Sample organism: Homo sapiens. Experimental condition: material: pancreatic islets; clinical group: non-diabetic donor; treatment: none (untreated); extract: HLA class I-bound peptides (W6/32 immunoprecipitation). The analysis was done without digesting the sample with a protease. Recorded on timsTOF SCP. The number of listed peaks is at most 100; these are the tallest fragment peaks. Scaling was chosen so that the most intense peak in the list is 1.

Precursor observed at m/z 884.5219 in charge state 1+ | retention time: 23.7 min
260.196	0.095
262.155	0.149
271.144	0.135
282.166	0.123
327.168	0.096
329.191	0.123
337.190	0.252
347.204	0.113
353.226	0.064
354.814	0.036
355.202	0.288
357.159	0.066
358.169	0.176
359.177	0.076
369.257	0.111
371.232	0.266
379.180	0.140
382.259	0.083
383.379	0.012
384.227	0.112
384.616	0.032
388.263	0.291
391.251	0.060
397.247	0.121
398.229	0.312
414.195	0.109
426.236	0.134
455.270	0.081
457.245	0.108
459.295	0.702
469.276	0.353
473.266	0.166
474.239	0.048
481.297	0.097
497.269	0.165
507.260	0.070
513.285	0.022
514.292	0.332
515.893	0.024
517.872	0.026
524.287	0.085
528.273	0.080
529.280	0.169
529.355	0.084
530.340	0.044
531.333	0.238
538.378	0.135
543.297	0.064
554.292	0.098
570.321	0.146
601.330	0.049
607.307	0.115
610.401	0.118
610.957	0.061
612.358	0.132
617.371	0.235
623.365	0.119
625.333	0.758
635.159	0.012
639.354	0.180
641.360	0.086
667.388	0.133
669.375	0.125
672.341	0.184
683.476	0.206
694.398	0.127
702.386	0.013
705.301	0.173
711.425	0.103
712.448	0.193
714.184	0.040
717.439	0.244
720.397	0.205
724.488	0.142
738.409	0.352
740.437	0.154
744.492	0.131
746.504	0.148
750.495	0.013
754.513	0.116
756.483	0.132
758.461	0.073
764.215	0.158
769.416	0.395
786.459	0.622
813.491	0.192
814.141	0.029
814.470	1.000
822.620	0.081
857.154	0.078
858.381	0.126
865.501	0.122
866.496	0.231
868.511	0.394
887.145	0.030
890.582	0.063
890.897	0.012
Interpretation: APVSAAQLK
P(correct): 99%
Other possibilities: -
Elemental formula: C39H69N11O12 | Intensity explained: 33% | Backbone bonds with an ion: 7 of 8 | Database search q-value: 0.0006 | Species: Homo sapiens | Measured neutral mass: 883.515 Da | Order not fixed by the main ion series: P2-V3
Labelled peaks: y2 = 260.196, y3 = 388.263, y4 = 459.295, y5 = 530.340, y6 = 617.371, y8 = 813.491, b4 = 355.202, b5 = 426.236, b6 = 497.269, b7 = 625.333, b8 = 738.409, y5-NH3 = 513.285, b4-H2O = 337.190, b7-H2O = 607.307, b8-H2O = 720.397, a6 = 469.276, parent-H2O = 866.496, internal-AAQ = 271.144, internal-SAAQ = 358.169, internal-AAQL = 384.227, internal-PVSAAQ = 554.292, internal-SAAQ+i = 359.177